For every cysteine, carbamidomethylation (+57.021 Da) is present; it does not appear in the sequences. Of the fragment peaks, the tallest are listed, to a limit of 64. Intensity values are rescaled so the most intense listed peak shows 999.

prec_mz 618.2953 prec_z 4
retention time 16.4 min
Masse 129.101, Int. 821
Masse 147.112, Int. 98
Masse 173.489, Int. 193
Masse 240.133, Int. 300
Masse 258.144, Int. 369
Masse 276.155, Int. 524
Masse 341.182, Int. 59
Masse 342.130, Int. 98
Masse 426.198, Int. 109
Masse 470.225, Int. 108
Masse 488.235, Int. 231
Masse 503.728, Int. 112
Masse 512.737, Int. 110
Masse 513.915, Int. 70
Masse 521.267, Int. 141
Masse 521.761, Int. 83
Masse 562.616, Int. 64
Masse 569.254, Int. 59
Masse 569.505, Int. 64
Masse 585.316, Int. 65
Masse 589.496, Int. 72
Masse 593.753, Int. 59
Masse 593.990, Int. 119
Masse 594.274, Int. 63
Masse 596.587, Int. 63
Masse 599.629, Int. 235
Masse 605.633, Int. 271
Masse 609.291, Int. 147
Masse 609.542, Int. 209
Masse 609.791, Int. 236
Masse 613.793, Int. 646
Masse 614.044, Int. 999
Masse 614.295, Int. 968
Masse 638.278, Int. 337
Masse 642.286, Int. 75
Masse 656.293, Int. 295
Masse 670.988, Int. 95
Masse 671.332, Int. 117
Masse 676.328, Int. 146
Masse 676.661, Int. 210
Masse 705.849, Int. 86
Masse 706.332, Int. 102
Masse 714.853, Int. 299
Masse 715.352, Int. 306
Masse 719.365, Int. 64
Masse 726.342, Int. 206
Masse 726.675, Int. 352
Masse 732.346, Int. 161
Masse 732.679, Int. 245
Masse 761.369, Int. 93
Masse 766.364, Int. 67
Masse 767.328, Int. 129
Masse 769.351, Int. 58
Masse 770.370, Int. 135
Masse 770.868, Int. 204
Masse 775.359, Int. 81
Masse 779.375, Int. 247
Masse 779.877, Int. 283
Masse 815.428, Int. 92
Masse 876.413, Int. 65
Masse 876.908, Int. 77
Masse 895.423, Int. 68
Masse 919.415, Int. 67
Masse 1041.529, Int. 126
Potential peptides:
1) EGEKPDEKESGDKPEAQKPN[+0.9840]EK (99%)
Modifications: deamidation on N20 | Calculated monoisotopic mass: 2469.1507 Da | Mass error: +0.6 ppm | Cleavages seen: 12 of 21 | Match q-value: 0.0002 | Protein: Hypoxia up-regulated protein 1 (Hyou1, Q9JKR6) | Location: 648-669 | Taxon: Mus musculus | Neutral mass: 2469.152 Da
Assigned peaks: 129.101 y1-H2O | 147.112 y1 | 258.144 y2-H2O | 276.155 y2 | 341.182 internal-KPD | 342.130 internal-PDE | 426.198 b4-H2O | 470.225 y4-H2O | 488.235 y4 | 512.737 b9-H2O++ | 521.267 y9++ | 562.616 y15+++ | 585.316 y10++ | 605.633 y16+++ | 613.793 precursor-H2O++++ | 614.044 precursor-NH3++++ | 614.295 precursor-NH3++++ 13C | 638.278 b6-H2O | 656.293 b6 | 671.332 y12++ | 676.328 y18+++ | 676.661 y18+++ 13C | 705.849 y13-H2O++ | 706.332 b13-H2O++ | 714.853 y13++ | 715.352 y13++ 13C | 732.346 b20+++ | 732.679 b20+++ 13C | 767.328 b7-H2O | 770.370 y14-H2O++ | 770.868 y14-NH3++ | 775.359 b21+++ | 779.375 y14++ | 779.877 y14++ 13C | 815.428 y7 | 895.423 b8-H2O | 919.415 b17-NH3++ | 1041.529 y9

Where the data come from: organism=Mus musculus. The protein sample was treated with trypsin for digestion. The instrument was Orbitrap Fusion Lumos, and the fragmentation method was HCD.